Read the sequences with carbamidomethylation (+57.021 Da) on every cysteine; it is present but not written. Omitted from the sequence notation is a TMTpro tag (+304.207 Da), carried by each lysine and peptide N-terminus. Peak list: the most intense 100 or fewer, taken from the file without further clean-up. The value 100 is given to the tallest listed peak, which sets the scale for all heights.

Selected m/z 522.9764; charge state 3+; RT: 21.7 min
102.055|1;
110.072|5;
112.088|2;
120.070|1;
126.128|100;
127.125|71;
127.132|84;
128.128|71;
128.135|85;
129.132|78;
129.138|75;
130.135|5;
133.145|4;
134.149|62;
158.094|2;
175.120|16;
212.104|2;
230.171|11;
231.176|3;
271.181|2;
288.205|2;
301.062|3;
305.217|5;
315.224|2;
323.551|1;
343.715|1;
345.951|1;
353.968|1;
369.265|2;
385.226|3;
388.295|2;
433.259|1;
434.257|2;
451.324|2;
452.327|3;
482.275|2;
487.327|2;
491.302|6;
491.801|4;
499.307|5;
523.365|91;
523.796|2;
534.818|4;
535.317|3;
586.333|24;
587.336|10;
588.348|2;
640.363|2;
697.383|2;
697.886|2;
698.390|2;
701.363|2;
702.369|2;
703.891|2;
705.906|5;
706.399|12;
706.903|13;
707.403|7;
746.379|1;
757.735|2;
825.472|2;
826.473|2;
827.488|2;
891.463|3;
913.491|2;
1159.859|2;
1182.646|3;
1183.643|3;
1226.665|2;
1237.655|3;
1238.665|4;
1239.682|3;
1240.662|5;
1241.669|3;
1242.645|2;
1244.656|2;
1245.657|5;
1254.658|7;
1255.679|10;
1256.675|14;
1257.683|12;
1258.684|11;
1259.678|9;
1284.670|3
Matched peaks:
y1: 175.120
y2: 288.205
y4: 499.307
y5: 586.333
y6: 701.363
b1^2: 369.265
b3^2: 491.302
b4^2: 534.818
b6^2: 640.363
y1-17: 158.094
y2-17: 271.181
y3-17: 385.226
y4-17: 482.275
Imm-E: 102.055
Imm-R-17: 112.088
intact tag: 305.217
reporter: 126.128
reporter: 127.125
reporter: 127.132
reporter: 128.128
reporter: 128.135
reporter: 129.132
reporter: 129.138
reporter: 130.135
reporter: 133.145
reporter: 134.149
b3^2 isotope: 491.801
b4^2 isotope: 535.317
y5 isotope: 587.336
Suggested sequence: KEDSPNLR - confident, 99%
Mods: only the fixed ones; Monoisotopic mass: 1565.9023 Da; Error: +3.3 ppm; Intensity explained: 71%; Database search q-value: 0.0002; Taxon: Mus musculus; Measured neutral mass: 1565.907 Da

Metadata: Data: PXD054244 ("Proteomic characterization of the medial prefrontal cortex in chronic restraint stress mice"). Taxonomy: Mus musculus. Recorded for this sample: material: medial prefrontal cortex. The enzyme used for digestion was trypsin. Measured on Orbitrap Fusion Lumos.